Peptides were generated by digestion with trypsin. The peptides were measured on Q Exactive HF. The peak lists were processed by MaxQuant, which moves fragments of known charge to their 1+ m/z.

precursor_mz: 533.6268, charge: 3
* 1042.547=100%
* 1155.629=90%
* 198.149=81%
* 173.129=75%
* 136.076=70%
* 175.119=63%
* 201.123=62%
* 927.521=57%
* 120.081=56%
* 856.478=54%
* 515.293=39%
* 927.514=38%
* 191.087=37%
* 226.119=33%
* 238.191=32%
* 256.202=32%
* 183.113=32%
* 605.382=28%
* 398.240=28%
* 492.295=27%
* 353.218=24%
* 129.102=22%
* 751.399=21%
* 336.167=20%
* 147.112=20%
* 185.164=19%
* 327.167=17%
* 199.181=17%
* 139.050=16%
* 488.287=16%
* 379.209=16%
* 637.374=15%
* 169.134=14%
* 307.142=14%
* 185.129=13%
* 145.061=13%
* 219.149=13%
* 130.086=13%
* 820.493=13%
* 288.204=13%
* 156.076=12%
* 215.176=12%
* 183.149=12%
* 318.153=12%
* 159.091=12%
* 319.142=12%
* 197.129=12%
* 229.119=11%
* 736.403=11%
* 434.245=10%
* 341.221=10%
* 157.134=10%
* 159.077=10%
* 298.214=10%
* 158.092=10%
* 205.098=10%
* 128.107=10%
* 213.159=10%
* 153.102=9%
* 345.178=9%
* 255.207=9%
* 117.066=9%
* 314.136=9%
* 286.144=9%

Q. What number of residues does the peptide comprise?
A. The peptide is 16 residues long.

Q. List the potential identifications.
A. GSVTVLDAGGHLLGFR, probability 99%

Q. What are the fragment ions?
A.
ion	m/z
y10	1042.547
y11	1155.629
y1	175.119
imm F	120.081
y8	856.478
y9	927.514
b3-H2O	226.119
y5	605.382
y4	492.295
b4-H2O	327.167
y3	379.209
b2	145.061
y1-NH3	158.092
b4	345.178
a2	117.066

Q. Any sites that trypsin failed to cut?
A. No missed cleavages.

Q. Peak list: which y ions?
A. y1, y3, y4, y5, y8, y9, y10 and y11.

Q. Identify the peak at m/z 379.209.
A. It is y3 at m/z 379.209: the last 3 residues (GFR), charge 1+.

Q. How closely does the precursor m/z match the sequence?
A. By calculation the m/z is 533.6265, which means an error of +0.6 ppm.